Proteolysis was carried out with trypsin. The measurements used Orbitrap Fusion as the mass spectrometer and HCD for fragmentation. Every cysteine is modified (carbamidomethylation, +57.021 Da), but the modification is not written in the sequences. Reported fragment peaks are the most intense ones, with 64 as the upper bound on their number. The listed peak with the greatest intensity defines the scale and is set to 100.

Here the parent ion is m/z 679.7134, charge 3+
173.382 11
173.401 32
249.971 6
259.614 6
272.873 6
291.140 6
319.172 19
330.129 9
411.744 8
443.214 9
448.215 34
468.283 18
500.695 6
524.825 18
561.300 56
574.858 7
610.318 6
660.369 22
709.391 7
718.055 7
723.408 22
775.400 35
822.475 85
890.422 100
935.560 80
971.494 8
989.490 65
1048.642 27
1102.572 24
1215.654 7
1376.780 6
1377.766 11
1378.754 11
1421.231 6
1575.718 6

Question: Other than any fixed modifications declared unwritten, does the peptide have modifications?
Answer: Modified: yes (deamidation on Q16).

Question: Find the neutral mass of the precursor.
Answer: A neutral mass of 2036.118 Da follows from (m/z − 1.00728) × 3.

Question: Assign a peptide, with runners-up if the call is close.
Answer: LPVEQGVVILVDDVIQ[Deamidated]SGR, 99%

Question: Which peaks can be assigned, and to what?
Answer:
m/z 890.422: y8
m/z 822.475: b8
m/z 935.560: b9
m/z 989.490: y9
m/z 561.300: y5
m/z 775.400: y7
m/z 448.215: y4
m/z 1048.642: b10
m/z 1102.572: y10
m/z 723.408: b7
m/z 660.369: y6
m/z 319.172: y3
m/z 1377.766: b13
m/z 443.214: int. LVDD
m/z 330.129: int. VDD
m/z 1215.654: y11
m/z 610.318: int. PVEQGV

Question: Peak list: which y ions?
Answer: y3, y4, y5, y6, y7, y8, y9, y10 and y11.